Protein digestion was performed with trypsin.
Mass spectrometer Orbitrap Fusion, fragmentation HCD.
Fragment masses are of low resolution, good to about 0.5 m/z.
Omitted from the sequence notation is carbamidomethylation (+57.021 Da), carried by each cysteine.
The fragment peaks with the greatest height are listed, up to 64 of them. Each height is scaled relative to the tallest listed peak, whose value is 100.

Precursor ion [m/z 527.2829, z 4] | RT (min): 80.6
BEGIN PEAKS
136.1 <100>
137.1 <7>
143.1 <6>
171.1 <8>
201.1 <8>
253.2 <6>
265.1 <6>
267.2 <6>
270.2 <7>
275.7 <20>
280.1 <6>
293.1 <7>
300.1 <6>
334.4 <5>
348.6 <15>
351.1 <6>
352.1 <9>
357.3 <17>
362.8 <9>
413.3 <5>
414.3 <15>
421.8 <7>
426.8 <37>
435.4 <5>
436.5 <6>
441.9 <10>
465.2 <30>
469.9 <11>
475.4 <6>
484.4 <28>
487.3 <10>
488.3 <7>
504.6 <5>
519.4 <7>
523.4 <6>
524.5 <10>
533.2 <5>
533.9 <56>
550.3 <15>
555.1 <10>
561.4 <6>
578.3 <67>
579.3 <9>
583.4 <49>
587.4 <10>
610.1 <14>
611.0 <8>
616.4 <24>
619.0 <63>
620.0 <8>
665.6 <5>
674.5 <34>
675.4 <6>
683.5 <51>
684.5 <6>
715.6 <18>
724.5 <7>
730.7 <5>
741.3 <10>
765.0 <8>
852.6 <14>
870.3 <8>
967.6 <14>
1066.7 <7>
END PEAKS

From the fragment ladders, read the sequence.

Taking the precursor at m/z 527.2829 with its charge of 4+, we get a neutral mass of 2105.102 Da.

y-ion ladder, read starting at the C-terminus, from H2O plus a proton (19.018):
y? 487.3: +468.3 = a stretch of undetermined residues
y? 616.4: +129.1 = E
y? 715.6: +99.2 = V
y? 852.6: +137.0 = H
y? 967.6: +115.0 = D
y? 1066.7: +99.1 = V
End of the y ladder to MH+: 1039.4 = a stretch of undetermined residues

b series | from N-terminus | start H+ (1.007):
b2 143.1: +142.1 = a mass that would fit A + A
b3 280.1: +137.0 = H
b4 351.1: +71.0 = A
b5 465.2: +114.1 = N
b6 578.3: +113.1 = L/I
b7 741.3: +163.0 = Y
b8 870.3: +129.0 = E

From b 870.3, y 1066.7 and the neutral mass: 170.1 = a gap consistent with A + V, or G + L/I

Combined: <142.1>HANLYE<170.1>VDHVE<468.3>. These steps give only the mass of each gap. Each L may be isoleucine.

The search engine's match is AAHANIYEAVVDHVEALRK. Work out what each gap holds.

142.1 = AA (calculated 142.074)
170.1 = AV (calculated 170.106)
468.3 = ALRK (calculated 468.317)
Whole peptide: calculated 2105.102 Da, measured 2105.102.

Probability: 0.99
Fragment assignments: Y immonium = 136.1, b2 = 143.1, b3 = 280.1, b4 = 351.1, y7++ = 426.8, b5 = 465.2, y8++ = 484.4, y4 = 487.3, y9++ = 533.9, b6 = 578.3, b6 13C = 579.3, y10++ = 583.4, y5 = 616.4, y11++ = 619.0, y12-H2O++ = 674.5, y12++ = 683.5, y6 = 715.6, b7 = 741.3, y13++ = 765.0, y7 = 852.6, b8 = 870.3, y8 = 967.6, y9 = 1066.7